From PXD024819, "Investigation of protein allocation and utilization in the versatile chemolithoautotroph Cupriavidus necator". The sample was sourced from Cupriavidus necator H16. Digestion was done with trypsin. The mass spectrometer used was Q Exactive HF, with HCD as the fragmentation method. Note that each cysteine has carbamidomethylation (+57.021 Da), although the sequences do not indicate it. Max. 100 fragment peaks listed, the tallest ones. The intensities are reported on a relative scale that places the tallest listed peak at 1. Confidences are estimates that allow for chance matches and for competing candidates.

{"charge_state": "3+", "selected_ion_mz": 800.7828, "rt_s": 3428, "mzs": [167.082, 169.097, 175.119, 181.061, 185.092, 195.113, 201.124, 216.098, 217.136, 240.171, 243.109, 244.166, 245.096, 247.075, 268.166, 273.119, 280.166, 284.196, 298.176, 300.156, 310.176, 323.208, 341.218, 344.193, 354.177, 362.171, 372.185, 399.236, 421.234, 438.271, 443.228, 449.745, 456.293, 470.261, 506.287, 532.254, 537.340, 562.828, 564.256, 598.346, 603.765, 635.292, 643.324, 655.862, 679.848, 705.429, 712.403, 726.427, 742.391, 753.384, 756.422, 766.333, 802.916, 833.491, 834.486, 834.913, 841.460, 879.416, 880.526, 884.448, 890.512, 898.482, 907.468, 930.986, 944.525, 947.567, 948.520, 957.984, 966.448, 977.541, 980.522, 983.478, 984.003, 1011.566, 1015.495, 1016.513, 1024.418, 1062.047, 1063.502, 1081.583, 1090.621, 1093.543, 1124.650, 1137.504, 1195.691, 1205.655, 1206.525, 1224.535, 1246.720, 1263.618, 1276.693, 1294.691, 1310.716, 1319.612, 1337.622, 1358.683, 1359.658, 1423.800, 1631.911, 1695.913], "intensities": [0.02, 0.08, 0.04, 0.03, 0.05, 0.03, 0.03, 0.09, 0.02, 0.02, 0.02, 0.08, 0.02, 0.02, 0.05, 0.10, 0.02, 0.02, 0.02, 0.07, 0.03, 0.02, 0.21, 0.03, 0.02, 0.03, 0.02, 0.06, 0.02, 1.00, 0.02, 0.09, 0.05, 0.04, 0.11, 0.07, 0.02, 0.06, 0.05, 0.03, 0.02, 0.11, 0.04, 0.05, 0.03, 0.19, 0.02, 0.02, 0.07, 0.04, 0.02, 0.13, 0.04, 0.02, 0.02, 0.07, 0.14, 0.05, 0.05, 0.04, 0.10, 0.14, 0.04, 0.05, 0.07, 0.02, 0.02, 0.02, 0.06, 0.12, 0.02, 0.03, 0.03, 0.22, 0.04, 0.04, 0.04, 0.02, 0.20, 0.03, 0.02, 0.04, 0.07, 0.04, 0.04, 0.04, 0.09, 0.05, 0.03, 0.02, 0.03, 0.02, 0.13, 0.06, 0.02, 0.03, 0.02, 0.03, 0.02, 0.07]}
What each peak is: y2 +PK at 244.166, y3 +P at 341.218, y4 +P at 438.271, y5 +V at 537.340, y7 +PA at 705.429, y8 +Q at 833.491, y9 +G at 890.512, y10 +S at 977.541, y11 +L at 1090.621, y12 +D at 1205.655, y13 +A at 1276.693, b3 +REL at 399.236, b5 +PM(+15.99) at 643.324, b6 +V at 742.391, b7 +V at 841.460, b7++ at 421.234, b8 +G at 898.482, b8++ at 449.745, b9 +L at 1011.566, b9++ at 506.287, b10 +L at 1124.650, b10++ at 562.828, b11 +A at 1195.691, b11++ at 598.346, b12 +D at 1310.716, b12++ at 655.862, b13 +L at 1423.800, b13++ at 712.403, b16 +SGQ at 1695.913, y3-H2O at 323.208, y19-NH3++ at 944.525, b8-CH4SO at 834.486, b9-CH4SO at 947.567, b12-CH4SO at 1246.720, b16-CH4SO at 1631.911, PA internal at 169.097, PP internal at 195.113, LS internal at 201.124, PM(+15.99) internal at 245.096, PAV internal at 268.166, SGQ internal at 273.119, GLL internal at 284.196, LAD internal at 300.156, GQPA internal at 354.177
Match: RELPM(+15.99)VVGLLADLSGQPAVPPPK, probability 99%
PTMs: oxidation on M5
Elemental formula: C108H182N28O31S
Error: +0.8 ppm
Share of listed intensity explained: 62%
Protein's organism: Cupriavidus necator
Precursor neutral mass: 2399.327 Da
Residues whose order the peaks leave open: R1-L3, P4-M5, P17-A18, P22-K23
Probably mixed in: MDFSFTSHAISIPSIMATCQR, charge 3, m/z 800.71; its peaks: y1 at 175.119, b2 at 247.075, y4 at 564.256, y5 at 635.292, y6 at 766.333, y7 at 879.416, y8 at 966.448, b9 at 1024.418, y9 at 1063.502, b10 at 1137.504, b11 at 1224.535, y11 at 1263.618, b12 at 1337.622